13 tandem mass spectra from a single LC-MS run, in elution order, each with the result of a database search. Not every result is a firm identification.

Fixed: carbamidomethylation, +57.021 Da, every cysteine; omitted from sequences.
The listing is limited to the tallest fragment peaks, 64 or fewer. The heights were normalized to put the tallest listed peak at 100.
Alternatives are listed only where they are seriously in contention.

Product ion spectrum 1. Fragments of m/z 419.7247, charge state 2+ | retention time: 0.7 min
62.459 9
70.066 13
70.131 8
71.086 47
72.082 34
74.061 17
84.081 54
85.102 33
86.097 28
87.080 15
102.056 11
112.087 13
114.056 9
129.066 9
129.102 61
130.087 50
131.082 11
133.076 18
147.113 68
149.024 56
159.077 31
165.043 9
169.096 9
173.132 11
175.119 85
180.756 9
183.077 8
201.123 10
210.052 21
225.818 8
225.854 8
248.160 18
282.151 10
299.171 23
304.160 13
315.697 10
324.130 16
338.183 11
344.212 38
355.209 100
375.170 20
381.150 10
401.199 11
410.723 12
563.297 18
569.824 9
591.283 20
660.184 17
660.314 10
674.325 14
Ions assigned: nothing assigned
Peptide: no confident match
Observed mass: 837.435 Da

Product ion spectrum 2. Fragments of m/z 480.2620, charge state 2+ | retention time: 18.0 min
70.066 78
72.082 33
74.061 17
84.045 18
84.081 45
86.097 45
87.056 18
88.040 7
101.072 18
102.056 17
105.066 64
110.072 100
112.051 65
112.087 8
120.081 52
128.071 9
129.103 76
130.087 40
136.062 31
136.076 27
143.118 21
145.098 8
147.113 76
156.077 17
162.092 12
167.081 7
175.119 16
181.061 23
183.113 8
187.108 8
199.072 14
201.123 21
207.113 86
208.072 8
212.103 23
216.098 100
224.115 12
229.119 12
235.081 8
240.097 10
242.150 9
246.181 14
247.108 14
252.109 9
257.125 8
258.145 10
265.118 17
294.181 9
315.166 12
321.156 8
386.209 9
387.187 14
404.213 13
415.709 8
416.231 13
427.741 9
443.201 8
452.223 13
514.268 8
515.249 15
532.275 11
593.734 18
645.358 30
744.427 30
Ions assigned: 147.11 (y1 +K), 404.21 (y3 +QE), 532.28 (y4 +Q), 645.36 (y5 +L), 744.43 (y6 +V), 216.10 (b2 +SQ), 315.17 (b3 +V), 129.10 (y1-H2O), 130.09 (y1-NH3), 258.15 (y2-H2O), 387.19 (y3-NH3), 514.27 (y4-H2O), 515.25 (y4-NH3), 427.74 (y7-H2O++), 199.07 (b2-NH3), 72.08 (immonium V), 84.05 (immonium E-H2O), 84.08 (immonium K-NH3), 86.10 (immonium L/I), 101.07 (immonium Q), 102.06 (immonium E)
Peptide: SQVLQQEK
Estimated probability: 0.90
Modifications: none; Elemental formula: C40H70N12O15; Calculated mass: 958.5084 Da; Taxon: Caenorhabditis elegans; Observed mass: 958.509 Da

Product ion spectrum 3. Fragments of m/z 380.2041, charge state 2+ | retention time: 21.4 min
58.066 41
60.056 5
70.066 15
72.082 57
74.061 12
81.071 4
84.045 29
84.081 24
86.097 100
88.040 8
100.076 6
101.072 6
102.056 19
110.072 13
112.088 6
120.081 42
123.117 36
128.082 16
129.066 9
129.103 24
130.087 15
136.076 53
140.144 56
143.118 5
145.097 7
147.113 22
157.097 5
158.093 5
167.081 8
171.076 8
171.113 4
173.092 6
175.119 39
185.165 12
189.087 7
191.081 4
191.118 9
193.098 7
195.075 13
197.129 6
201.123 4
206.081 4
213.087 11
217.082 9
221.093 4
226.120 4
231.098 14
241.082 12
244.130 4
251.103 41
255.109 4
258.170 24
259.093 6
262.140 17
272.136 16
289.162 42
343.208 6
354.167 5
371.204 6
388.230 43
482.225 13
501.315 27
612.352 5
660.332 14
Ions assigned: nothing assigned
Peptide: no reliable match
Observed mass: 758.394 Da

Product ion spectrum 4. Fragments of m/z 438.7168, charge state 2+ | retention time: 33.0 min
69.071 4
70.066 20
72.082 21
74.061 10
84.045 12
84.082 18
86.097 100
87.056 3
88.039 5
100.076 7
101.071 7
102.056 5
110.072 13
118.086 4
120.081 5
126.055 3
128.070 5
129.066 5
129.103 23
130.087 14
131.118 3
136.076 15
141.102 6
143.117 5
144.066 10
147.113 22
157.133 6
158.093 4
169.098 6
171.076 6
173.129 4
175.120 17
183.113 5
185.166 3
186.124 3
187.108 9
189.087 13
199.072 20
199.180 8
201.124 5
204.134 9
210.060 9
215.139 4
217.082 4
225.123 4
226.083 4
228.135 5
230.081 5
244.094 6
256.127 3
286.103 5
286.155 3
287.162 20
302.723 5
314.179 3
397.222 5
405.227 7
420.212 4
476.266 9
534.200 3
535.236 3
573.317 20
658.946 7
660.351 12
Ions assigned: 175.12 (y1 +R), 405.23 (y3 +MV), 476.27 (y4 +A), 573.32 (y5 +P), 287.16 (y5++), 660.35 (y6 +S), 217.08 (b2 +DT), 158.09 (y1-NH3), 199.07 (b2-H2O), 286.10 (b3-H2O), 88.04 (a1), 189.09 (a2), 256.13 (SPA internal), 70.07 (immonium P), 72.08 (immonium V), 74.06 (immonium T)
Peptide: DTSPAMVR
Estimated probability: 0.85
Next best: another sequence or form (prob. 0.15)
Modifications: none; Elemental formula: C35H61N11O13S; Calculated mass: 875.4171 Da; Taxon: Caenorhabditis elegans; Observed mass: 875.419 Da

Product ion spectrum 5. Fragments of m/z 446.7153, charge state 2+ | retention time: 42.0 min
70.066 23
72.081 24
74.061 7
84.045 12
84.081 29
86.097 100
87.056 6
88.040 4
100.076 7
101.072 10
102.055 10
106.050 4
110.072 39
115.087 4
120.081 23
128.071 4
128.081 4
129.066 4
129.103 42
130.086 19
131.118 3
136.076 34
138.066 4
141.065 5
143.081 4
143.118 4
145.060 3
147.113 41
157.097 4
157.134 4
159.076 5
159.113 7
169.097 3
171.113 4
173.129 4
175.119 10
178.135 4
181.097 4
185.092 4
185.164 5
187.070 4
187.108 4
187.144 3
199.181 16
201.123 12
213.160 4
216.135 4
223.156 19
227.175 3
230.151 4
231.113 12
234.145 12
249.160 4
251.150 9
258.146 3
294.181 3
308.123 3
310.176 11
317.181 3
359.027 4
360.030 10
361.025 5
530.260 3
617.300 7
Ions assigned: nothing assigned
Peptide: unassigned
Observed mass: 891.416 Da

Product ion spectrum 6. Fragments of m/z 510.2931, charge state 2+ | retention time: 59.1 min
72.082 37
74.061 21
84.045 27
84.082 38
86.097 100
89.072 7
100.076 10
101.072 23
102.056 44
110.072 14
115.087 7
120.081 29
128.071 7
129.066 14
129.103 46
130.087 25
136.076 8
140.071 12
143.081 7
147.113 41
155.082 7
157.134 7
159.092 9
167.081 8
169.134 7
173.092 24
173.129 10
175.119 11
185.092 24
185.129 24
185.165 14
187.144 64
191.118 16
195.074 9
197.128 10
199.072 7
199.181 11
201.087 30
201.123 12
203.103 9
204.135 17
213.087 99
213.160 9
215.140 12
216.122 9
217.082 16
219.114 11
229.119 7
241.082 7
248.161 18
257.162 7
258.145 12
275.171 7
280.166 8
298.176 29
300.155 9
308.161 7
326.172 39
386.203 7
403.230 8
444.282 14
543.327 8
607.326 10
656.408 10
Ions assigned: nothing assigned
Peptide: no confident match
Observed mass: 1018.572 Da

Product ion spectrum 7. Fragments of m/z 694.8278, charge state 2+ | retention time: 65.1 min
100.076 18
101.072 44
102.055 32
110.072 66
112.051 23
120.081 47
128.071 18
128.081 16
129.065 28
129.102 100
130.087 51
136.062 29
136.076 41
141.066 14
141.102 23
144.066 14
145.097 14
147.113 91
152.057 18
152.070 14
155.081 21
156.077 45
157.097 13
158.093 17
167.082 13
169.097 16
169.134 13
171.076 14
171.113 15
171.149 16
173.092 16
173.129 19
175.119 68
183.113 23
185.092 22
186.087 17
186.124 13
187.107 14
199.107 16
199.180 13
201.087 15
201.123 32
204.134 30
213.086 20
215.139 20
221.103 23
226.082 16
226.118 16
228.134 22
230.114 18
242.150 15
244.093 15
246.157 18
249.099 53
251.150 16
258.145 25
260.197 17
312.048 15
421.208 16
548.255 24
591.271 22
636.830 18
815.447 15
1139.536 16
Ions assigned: nothing assigned
Peptide: no confident match
Observed mass: 1387.641 Da

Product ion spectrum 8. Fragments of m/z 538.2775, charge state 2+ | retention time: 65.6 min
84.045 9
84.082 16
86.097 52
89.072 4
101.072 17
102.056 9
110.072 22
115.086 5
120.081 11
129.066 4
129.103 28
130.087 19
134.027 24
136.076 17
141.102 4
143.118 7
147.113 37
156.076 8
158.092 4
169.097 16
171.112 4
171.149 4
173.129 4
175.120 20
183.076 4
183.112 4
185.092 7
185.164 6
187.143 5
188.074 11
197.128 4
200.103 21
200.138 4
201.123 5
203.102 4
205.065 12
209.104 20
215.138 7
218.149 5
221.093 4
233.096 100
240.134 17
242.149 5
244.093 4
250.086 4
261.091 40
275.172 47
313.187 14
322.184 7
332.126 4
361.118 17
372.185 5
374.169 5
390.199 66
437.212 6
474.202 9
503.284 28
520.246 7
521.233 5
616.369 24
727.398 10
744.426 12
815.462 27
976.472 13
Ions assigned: 147.11 (y1 +K), 218.15 (y2 +A), 503.28 (y5 +DGL), 744.43 (y7 +IQ), 815.46 (y8 +A), 261.09 (b2 +(ac)-M(ox)A), 332.13 (b3 +A), 129.10 (y1-H2O), 130.09 (y1-NH3), 200.14 (y2-H2O), 201.12 (y2-NH3), 727.40 (y7-NH3), 233.10 (a2), 242.15 (GLA internal), 313.19 (AIQ internal), 84.05 (immonium Q-NH3), 84.08 (immonium K-NH3), 86.10 (immonium L/I), 101.07 (immonium Q)
Peptide: (ac)-M(ox)AAIQDGLAK
Estimated probability: 0.40
Next best: (ac)-M(ox)AAQIDGLAK (prob. 0.10); another sequence or form (prob. 0.50)
Two adjacent residues could be the other way round.
Observed mass: 1074.540 Da

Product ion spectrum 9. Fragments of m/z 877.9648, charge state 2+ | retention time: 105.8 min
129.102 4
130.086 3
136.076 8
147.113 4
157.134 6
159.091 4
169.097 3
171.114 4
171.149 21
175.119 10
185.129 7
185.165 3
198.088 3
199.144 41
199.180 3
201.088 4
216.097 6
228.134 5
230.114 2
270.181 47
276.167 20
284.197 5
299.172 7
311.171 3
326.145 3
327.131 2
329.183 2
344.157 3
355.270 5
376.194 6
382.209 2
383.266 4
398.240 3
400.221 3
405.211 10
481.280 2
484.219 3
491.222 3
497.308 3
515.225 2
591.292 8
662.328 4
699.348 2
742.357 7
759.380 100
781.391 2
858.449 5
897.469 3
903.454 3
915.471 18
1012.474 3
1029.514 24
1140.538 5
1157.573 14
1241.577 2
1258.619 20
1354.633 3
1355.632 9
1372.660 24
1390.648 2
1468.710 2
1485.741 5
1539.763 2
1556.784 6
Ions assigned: nothing assigned
Peptide: no reliable match
Observed mass: 1753.915 Da

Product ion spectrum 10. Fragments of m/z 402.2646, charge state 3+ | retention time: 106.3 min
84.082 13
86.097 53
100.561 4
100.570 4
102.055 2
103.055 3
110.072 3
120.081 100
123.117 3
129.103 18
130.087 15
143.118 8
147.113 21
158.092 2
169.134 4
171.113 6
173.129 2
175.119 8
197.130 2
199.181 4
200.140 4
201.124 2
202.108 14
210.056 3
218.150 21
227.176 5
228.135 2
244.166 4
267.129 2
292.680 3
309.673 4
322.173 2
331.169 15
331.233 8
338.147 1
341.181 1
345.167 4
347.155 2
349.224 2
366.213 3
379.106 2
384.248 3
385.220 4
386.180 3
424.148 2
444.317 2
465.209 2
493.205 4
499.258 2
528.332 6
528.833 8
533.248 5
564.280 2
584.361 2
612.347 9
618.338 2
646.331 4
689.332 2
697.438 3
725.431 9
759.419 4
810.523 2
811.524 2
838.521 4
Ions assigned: nothing assigned
Peptide: no reliable match
Observed mass: 1203.772 Da
Part of the spectrum fits: FGGRDILILAK, charge 3, m/z 401.58; its peaks: 147.11 (y1), 218.15 (y2), 331.23 (y3), 444.32 (y4), 533.25 (b5), 646.33 (b6), 759.42 (b7)

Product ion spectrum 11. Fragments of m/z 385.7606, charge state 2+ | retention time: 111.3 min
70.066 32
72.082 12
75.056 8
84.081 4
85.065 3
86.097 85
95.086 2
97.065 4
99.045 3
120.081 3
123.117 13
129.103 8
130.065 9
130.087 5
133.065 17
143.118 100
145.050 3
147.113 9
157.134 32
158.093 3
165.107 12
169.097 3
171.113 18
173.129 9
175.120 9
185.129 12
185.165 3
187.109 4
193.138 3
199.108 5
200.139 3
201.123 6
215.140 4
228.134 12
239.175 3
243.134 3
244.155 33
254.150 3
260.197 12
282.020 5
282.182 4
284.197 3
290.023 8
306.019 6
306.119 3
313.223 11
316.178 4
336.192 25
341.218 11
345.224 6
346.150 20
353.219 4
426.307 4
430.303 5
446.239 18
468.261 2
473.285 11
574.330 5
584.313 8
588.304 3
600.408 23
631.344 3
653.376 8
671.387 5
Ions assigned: 147.11 (y1 +K), 260.20 (y2 +L), 430.30 (y4 +GL), 600.41 (y6 +GL), 171.11 (b2 +GI), 228.13 (b3 +G), 341.22 (b4 +L), 129.10 (y1-H2O), 130.09 (y1-NH3), 143.12 (a2), 200.14 (a3), 313.22 (a4), 84.08 (immonium K-NH3), 86.10 (immonium L/I)
Peptide: GIGLGLLK
Estimated probability: 0.65
Next best: another sequence or form (prob. 0.35)
Observed mass: 769.507 Da
Looks chimeric with: ALVSLPTGAGIR, charge 3, m/z 385.57; its peaks: 175.12 (y1), 185.13 (b2), 284.20 (b3), 345.22 (y3), 473.29 (y5), 574.33 (y6), 671.39 (y7)

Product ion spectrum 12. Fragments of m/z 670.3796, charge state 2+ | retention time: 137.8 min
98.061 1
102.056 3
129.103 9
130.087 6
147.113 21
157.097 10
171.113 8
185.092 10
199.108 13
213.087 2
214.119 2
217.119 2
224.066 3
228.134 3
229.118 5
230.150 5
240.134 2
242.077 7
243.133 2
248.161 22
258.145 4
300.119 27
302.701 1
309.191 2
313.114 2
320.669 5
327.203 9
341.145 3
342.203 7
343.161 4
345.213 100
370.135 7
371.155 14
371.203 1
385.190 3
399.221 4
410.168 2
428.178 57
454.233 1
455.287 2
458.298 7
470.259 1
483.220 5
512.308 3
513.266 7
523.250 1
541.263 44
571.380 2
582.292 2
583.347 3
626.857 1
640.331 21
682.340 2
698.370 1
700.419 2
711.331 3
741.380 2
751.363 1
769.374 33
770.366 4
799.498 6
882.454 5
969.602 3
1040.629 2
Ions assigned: nothing assigned
Peptide: no peptide assigned
Observed mass: 1338.745 Da

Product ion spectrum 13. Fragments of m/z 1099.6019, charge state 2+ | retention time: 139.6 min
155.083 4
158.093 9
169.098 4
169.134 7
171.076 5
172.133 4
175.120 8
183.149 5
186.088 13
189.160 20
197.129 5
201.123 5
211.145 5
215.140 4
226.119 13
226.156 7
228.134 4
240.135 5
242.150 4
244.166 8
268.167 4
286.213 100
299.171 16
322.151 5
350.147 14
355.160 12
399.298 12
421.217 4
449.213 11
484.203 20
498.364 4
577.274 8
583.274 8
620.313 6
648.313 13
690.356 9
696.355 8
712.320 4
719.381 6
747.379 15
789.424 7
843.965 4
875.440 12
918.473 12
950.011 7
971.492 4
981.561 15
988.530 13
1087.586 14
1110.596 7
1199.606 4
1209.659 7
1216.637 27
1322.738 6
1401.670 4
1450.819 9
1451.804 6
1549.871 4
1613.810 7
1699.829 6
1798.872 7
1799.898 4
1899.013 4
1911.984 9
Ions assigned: nothing assigned
Peptide: unknown
Observed mass: 2197.189 Da

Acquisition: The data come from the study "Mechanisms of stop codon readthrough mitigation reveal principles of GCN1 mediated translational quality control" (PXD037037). The study's record names Caenorhabditis elegans and Homo sapiens. The study examines how metazoan cells clear proteins made by stop codon readthrough into the 3′UTR, involving the BAG6 chaperone complex and the ribosome collision sensor GCN1. Proteomics covers affinity pull-downs (GFP-Trap interactome and mRNA pull-down of a YFP reporter) from C. elegans and samples from human HEK293 cells. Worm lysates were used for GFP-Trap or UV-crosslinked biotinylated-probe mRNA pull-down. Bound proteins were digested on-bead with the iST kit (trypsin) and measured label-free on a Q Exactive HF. Digested with trypsin. Which instrument and fragmentation? Q Exactive HF and HCD.